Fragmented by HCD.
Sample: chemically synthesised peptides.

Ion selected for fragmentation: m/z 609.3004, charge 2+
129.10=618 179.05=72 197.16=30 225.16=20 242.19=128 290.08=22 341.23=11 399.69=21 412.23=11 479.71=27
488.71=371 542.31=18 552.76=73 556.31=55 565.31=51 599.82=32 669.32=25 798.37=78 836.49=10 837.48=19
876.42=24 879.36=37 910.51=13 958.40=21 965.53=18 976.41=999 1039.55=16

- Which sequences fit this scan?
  {"LKPGTRGAEEC[+57.0215]": "confident"}

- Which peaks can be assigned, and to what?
  y1 179.05 | b2-NH3 225.16 | b2 242.19 | y2-H2O 290.08 | internal PGTR 412.23 | y9-H2O^2+ 479.71 | y9^2+ 488.71 | y10^2+ 552.76 | y8 879.36 | b9 910.51 | y9-H2O 958.40 | y9 976.41 | b10 1039.55

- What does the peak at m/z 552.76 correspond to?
  The peak at m/z 552.76 is y10^2+: the last 10 residues (KPGTRGAEEC), charge 2+.